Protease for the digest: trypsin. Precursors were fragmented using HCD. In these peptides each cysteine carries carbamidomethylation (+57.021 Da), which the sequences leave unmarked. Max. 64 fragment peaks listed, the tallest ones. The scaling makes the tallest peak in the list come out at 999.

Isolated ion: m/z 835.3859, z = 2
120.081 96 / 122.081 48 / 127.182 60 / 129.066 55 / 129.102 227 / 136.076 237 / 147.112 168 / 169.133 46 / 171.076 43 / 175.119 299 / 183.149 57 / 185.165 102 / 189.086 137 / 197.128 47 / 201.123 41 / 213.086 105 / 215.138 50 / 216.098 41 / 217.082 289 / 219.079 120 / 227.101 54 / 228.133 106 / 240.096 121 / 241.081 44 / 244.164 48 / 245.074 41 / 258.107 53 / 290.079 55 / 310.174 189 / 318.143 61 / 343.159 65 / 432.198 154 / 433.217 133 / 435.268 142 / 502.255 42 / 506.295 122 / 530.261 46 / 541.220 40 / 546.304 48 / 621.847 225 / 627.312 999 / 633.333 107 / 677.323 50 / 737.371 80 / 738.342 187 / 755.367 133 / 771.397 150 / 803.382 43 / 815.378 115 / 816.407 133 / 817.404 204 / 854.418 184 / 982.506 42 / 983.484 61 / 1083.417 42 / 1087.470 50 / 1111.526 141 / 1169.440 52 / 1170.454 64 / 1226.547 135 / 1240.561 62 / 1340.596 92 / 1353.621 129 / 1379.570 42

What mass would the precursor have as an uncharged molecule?
Evaluating 2 × (m/z − 1.00728) gives 1668.757 Da.

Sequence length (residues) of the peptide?
Length: 14 residues.

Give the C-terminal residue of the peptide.
Lysine, symbol K.

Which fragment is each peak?
129.102 is y1-18 | 136.076 is imm Y | 147.112 is y1 | 189.086 is a2 | 217.082 is b2 | 310.174 is y2 | 318.143 is PGY internal | 343.159 is LND internal | 530.261 is y4 | 541.220 is b5-18 | 627.312 is y5 | 738.342 is y6-17 | 755.367 is y6 | 982.506 is y8 | 1111.526 is y9 | 1226.547 is y10 | 1340.596 is y11

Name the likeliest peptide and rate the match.
SELNDEQVQPGYYK
Assignment confidence: probable

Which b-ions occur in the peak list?
b2.

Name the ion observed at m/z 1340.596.
m/z: 1340.596 | Ion: y11 | Description: the last 11 residues (NDEQVQPGYYK), charge 1+

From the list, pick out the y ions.
y1, y2, y4, y5, y6, y8, y9, y10 and y11.